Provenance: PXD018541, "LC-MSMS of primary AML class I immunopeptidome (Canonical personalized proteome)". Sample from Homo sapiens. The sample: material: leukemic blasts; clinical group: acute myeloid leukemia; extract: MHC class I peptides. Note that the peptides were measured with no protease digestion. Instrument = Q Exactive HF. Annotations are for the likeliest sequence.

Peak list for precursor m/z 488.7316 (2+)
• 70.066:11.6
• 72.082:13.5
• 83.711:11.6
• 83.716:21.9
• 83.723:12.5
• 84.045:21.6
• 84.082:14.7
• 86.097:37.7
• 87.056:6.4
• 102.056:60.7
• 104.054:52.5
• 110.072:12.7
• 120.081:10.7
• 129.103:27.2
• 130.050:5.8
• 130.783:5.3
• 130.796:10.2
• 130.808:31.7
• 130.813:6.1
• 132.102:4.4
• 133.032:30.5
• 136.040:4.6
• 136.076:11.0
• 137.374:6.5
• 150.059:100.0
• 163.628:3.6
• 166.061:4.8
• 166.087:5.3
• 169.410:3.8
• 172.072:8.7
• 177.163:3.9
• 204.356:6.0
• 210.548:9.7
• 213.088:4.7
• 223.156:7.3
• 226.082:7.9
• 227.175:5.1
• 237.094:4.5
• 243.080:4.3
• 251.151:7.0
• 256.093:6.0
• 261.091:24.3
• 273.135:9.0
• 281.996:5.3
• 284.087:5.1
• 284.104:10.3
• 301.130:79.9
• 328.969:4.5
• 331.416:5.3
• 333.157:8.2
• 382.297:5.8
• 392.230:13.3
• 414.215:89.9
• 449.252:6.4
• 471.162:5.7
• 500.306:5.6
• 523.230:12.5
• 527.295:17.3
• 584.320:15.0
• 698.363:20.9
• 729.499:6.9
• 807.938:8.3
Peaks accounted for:
Imm-E-H2O 84.045
Imm-L/I 86.097
Imm-N 87.056
Imm-E 102.056
Imm-M 104.054
Imm-H 110.072
Imm-Y 136.076
y1 150.059
int. GN 172.072
int. HI-CO 223.156
int. IL 227.175
int. HI 251.151
y2-H2O 261.091
a2 273.135
b2 301.130
b3 414.215
b4 527.295
b5 584.320
b6 698.363
Peptide: YHILGNEM
Confidence in the match: very strong
Modifications: none
Bonds covered: 6 of 7
From protein: Kelch-like protein 24 (KLHL24, Q6TFL4)
Location: 291-298
Residues whose order the peaks leave open: Y1-H2